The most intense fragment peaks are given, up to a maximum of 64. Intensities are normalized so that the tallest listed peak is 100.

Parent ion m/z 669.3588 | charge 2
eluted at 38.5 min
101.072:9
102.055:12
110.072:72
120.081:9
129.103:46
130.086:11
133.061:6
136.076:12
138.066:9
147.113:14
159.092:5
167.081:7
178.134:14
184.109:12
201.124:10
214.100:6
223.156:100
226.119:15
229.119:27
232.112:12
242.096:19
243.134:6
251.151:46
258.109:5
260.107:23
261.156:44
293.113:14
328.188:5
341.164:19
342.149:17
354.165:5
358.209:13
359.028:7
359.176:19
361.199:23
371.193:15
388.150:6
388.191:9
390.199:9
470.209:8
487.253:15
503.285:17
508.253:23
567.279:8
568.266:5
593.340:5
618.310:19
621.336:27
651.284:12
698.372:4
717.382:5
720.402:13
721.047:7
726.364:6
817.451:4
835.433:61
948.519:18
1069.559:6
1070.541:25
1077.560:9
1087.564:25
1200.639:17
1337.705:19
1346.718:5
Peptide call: HIQEIVDLENK
Confidence: 0.99
Alternatives: n/a
Mods: none
Calculated mass: 1336.6987 Da
Precursor error: +3.3 ppm
Explained intensity: 69%
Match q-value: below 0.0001
Measured neutral mass: 1336.703 Da
Residues the ladder does not order: Q3-E4
Annotation: 223.156 a2; 110.072 immonium H; 835.433 b7; 251.151 b2; 129.103 y1-H2O; 261.156 y2; 621.336 b5; 229.119 internal-DL; 1087.564 y9; 1070.541 y9-NH3; 361.199 b3-H2O; 508.253 b4; 618.310 y5; 1337.705 parent; 948.519 b8; 503.285 y4; 1200.639 y10; 371.193 internal-IQE; 147.113 y1; 720.402 b6; 102.055 immonium E; 130.086 y1-NH3; 201.124 internal-DL-CO; 390.199 y3; 1077.560 b9; 101.072 immonium Q; 243.134 internal-EI; 1069.559 y9-H2O; 717.382 y6; 258.109 internal-QE; 328.188 internal-IVD; 593.340 a5

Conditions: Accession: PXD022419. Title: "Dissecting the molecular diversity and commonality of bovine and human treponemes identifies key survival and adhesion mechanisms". Protein cleavage by trypsin. Acquired on Q Exactive.